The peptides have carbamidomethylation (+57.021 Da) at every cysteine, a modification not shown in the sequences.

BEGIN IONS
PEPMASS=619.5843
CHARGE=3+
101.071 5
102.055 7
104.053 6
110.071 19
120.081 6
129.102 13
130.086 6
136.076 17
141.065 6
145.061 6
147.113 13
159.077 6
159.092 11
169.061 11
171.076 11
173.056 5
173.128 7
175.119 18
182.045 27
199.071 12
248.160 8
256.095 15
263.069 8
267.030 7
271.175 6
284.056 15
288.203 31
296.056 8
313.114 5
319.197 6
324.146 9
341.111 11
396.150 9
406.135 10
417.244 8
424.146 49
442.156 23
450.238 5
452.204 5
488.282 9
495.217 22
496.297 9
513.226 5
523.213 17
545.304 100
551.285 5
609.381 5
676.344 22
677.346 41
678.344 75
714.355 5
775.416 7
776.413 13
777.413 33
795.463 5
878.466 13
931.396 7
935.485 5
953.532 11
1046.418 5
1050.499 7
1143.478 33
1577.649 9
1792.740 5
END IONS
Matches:
1) DM[Oxidation]QWHPDGCYTMATK 99%
Modified residues: oxidation on M2
Formula: C78H113N21O26S3
Monoisotopic mass: 1855.7328 Da
Error: -0.9 ppm
Intensity explained: 21%
Cleavages seen: 10 of 14
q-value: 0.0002
Source protein: Crystallin, beta B1,-like 2 (crybb1l2, A7E2K5)
Measured neutral mass: 1855.731 Da
Residues the ladder does not order: D1-M2, Q3-H5, G8-C9
What each peak is:
1143.478	y10
110.071	imm H
136.076	imm Y
147.113	y1
129.102	y1-H2O
199.071	b2-CH4SO
159.092	imm W
1577.649	y13-NH3
263.069	b2
248.160	y2
931.396	y8
130.086	y1-NH3
319.197	y3
104.053	imm M
101.071	imm Q
450.238	y4
551.285	y5
714.355	y6
1046.418	y9

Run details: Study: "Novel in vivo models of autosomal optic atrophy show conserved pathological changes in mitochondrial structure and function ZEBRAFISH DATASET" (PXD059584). The sample derives from Danio rerio. Enzymatic digestion was performed using trypsin. Analysis was carried out on Q Exactive. Peaks come from MaxQuant's processed lists, in which most multiply charged fragments are given as 1+.